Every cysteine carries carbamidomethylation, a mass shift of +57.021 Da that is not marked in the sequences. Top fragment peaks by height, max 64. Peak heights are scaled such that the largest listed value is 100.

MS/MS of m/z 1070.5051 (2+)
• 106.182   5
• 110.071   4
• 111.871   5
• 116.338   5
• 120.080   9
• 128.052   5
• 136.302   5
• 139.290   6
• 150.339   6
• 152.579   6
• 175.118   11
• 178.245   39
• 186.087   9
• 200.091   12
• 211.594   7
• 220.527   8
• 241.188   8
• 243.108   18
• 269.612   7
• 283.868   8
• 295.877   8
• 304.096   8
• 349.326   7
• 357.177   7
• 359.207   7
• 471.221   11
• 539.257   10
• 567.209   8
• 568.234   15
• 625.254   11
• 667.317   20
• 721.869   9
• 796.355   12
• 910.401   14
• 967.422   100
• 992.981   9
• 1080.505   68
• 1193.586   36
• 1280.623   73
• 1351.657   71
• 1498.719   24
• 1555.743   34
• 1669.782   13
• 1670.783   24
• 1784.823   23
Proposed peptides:
  GGQLDNGFASLLGNEQYNSR [99%]
Modifications: none
Elemental formula: C90H138N28O33
Share of listed intensity explained: 76%
Bond coverage: 15 of 19
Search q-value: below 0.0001
Measured neutral mass: 2138.996 Da
What each peak is: 967.422 y8 | 1280.623 y11 | 1351.657 y12 | 1080.505 y9 | 1193.586 y10 | 1555.743 y14 | 1670.783 y15 isotope | 1498.719 y13 | 1784.823 y16 | 667.317 y5 | 243.108 b3 | 568.234 b6-NH3 | 910.401 y7 | 1669.782 y15 | 796.355 y6 | 471.221 b5 | 625.254 b7-NH3 | 175.118 y1 | 539.257 y4 | 186.087 GQ internal | 120.080 Imm-F | 357.177 QLD internal

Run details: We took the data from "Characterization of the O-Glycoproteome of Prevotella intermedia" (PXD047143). Sample source (organism): Prevotella intermedia ATCC 25611 = DSM 20706. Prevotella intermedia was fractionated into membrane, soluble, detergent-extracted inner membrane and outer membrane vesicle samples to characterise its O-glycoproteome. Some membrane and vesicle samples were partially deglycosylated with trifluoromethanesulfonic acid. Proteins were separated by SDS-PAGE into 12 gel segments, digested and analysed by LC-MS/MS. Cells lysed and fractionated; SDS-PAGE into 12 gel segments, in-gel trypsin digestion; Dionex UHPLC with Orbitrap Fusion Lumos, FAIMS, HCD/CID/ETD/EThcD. Recorded for this sample: strain: ATCC 25611. The proteins underwent trypsin digestion. Tandem mass spectra were obtained on Orbitrap Fusion Lumos.